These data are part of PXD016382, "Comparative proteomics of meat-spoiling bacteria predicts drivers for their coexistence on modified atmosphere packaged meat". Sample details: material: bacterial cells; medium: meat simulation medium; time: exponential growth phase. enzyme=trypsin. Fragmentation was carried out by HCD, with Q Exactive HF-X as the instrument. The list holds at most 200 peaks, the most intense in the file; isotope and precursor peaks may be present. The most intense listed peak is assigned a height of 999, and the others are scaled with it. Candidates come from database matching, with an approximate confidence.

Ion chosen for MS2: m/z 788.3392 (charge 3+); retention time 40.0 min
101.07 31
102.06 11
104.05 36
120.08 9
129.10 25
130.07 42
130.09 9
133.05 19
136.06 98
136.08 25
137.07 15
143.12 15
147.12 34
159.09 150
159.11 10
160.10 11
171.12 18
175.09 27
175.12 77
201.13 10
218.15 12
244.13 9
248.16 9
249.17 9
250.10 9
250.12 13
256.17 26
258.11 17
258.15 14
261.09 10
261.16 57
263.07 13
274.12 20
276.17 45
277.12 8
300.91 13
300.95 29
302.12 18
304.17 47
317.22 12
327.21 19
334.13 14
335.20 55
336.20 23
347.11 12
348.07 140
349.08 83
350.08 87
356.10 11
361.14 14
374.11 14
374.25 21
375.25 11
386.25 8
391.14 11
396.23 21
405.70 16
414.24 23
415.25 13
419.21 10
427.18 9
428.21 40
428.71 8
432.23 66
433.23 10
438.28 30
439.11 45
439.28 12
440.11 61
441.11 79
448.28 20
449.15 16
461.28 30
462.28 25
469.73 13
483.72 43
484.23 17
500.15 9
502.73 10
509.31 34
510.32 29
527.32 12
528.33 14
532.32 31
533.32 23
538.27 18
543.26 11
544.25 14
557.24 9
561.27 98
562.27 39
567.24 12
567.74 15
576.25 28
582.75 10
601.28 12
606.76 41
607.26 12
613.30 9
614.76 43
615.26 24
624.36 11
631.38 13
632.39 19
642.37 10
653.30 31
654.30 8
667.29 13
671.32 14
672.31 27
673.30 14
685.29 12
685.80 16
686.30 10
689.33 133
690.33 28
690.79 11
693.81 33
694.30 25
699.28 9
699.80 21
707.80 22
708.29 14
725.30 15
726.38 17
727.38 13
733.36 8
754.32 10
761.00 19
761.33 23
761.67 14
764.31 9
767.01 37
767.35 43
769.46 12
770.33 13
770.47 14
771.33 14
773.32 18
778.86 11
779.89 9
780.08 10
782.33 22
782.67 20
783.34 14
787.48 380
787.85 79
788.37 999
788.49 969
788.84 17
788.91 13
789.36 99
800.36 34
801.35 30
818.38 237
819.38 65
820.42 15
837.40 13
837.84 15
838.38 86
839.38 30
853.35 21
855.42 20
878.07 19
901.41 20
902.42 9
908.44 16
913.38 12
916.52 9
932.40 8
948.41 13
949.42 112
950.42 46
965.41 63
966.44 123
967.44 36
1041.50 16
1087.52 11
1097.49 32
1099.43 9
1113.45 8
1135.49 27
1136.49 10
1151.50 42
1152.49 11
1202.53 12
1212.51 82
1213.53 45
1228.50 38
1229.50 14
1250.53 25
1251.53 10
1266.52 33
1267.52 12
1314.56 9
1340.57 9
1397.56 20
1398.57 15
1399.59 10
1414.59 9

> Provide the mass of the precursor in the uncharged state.
Take the m/z, subtract 1.00728, multiply what remains by 3, and you get 2361.996 Da.

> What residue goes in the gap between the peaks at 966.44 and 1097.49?
Between the peaks lies a gap of 131.05, matching methionine (M), for which the residue mass is 131.04.

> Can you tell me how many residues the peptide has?
Residues: 20.

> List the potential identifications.
IGETHDGGAQMDWM[Oxidation]EQEQER, probability 0.95

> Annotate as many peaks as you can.
y6 = 818.38; immonium W = 159.09; y5 = 689.33; b10 = 966.44; b10-NH3 = 949.42; y4 = 561.27; b9 = 838.38; b12 = 1212.51; y1 = 175.12; y3 = 432.23; y6 isotope = 819.38; y7 = 965.41; y2 = 304.17; b10-NH3 isotope = 950.42; b10^2 = 483.72; prec-CH4SO^3 isotope = 767.35; y8 = 1151.50; b12^2 = 606.76; y4 isotope = 562.27; prec-CH4SO^3 = 767.01; b10 isotope = 967.44; immonium M = 104.05; y6-H2O = 800.36; y9 = 1266.52; b11 = 1097.49; immonium Q = 101.07; b6 = 653.30; y6-NH3 = 801.35; b9 isotope = 839.38; y5 isotope = 690.33; y8^2 = 576.25; y5-NH3 = 672.31; prec-H2O^3 = 782.33; b13^2 = 699.80; prec-H2O^3 isotope = 782.67; y10 = 1397.56; y7-CH4SO = 901.41; int. DW-CO = 274.12; b14^2 = 773.32; int. DW = 302.12; b2 = 171.12; b5 = 538.27; int. EQ = 258.11; b10^2 isotope = 484.23; int. DWM[Oxidation] = 449.15; y8-NH3^2 = 567.74; a2 = 143.12; b15^2 = 837.84; y10 isotope = 1398.57; y8-CH4SO^2 = 544.25; int. WM[Oxidation] = 334.13; y5-NH3 isotope = 673.30; y5-H2O = 671.32; b12^2 isotope = 607.26; y9 isotope = 1267.52; y9-CH4SO = 1202.53; y8-H2O^2 = 567.24; b13-H2O^2 = 690.79; y4-H2O = 543.26; immonium W isotope = 160.10; immonium E = 102.06; y3 isotope = 433.23; y11-H2O^2 = 754.32; y7-CH4SO isotope = 902.42; b14-H2O^2 = 764.31; b6 isotope = 654.30

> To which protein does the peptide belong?
Elongation factor G (fusA, A0A1D2JVD7, Brochothrix thermosphacta), residues 40 to 59.

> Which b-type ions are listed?
b2, b5, b6, b9, b10, b11, b12, b13, b14 and b15.

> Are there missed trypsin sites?
No, none.

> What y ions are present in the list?
y1, y2, y3, y4, y5, y6, y7, y8, y9 and y10.